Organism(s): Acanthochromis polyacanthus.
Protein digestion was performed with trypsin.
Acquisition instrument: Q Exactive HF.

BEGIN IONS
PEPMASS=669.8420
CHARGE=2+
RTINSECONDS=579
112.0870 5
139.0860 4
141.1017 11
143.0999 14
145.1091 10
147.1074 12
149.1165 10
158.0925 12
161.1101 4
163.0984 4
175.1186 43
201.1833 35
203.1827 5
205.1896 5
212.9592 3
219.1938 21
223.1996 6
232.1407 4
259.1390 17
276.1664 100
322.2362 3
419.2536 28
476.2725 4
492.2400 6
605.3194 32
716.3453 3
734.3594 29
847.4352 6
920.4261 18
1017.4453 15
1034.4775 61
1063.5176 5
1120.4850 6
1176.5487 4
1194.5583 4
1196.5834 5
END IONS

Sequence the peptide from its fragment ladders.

Precursor m/z = 669.8420, charge = 2+, neutral mass = 1337.669 Da.

y-ion ladder, read starting at the C-terminus, from H2O plus a proton (19.018):
y1 175.1186: +156.1008 = R
y2 276.1664: +101.0478 = T
y4 492.2400: +216.0736 = a mass that would fit C + L/I, or D + T, or E + S
y ion 920.4261: +428.1861 = unidentified residues
How far from the last y ion to MH+? 418.25 = N with the terminal +304.21

Series: b; read from: N-terminus; start: a proton (1.007):
b1 419.2536: +418.2463 = N with the terminal +304.21
b2 476.2725: +57.0189 = G
b3 605.3194: +129.0469 = E
b4 734.3594: +129.0400 = E
b5 847.4352: +113.0758 = L/I
b7 1063.5176: +216.0824 = a mass that would fit C + L/I, or D + T, or E + S
Whole peptide (MH+, less water) minus the last b ion: 257.15 = a mass that would fit R + T

Sequence with mass gaps: [+304.2054]-NGEEL[216.0824 Da]TR. Leu and Ile weigh the same, so both are written L.

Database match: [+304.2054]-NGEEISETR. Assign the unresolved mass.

216.0824: SE, 216.075 by calculation
Its calculated mass is 1337.673 Da, and the precursor gives 1337.669.

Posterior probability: 0.99
Ion assignments:
112.0870 immonium R-NH3
158.0925 y1-NH3
175.1186 y1
259.1390 y2-NH3
276.1664 y2
419.2536 b1
476.2725 b2
492.2400 y4
605.3194 b3
716.3453 b4-H2O
734.3594 b4
847.4352 b5
920.4261 y8
1063.5176 b7